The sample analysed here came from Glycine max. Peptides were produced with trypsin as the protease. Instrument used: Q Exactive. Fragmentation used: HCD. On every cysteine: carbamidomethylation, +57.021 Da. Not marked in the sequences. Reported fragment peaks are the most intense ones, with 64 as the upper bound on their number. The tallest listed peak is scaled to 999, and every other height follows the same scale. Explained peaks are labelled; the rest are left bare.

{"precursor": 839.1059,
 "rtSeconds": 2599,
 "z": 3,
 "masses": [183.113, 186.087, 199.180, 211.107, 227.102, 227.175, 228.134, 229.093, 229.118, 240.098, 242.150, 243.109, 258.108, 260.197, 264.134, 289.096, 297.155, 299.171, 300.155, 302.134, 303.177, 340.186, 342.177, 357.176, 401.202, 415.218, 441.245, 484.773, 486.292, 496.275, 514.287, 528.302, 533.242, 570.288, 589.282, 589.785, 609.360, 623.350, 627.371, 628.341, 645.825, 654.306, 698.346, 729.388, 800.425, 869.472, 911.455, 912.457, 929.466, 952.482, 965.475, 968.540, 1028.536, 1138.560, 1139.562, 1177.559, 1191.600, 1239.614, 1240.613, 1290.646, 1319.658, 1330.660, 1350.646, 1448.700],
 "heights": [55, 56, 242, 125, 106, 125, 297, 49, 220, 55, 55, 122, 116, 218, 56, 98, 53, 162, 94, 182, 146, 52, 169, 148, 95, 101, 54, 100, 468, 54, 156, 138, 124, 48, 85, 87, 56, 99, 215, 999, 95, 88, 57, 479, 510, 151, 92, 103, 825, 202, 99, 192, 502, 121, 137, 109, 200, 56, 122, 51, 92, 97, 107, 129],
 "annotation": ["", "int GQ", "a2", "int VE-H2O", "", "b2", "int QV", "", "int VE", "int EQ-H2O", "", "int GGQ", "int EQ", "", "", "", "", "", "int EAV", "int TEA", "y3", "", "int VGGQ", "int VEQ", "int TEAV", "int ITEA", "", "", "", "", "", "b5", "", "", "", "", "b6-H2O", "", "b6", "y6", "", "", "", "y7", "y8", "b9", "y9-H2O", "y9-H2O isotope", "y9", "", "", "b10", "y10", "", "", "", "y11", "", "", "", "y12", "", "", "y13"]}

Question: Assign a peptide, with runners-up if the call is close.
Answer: IITEAVGGQVVEQYVEATPVEAGR (secure, 99%)

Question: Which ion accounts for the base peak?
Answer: The m/z 628.341 peak is y6, meaning the last 6 residues (PVEAGR), charge 1+.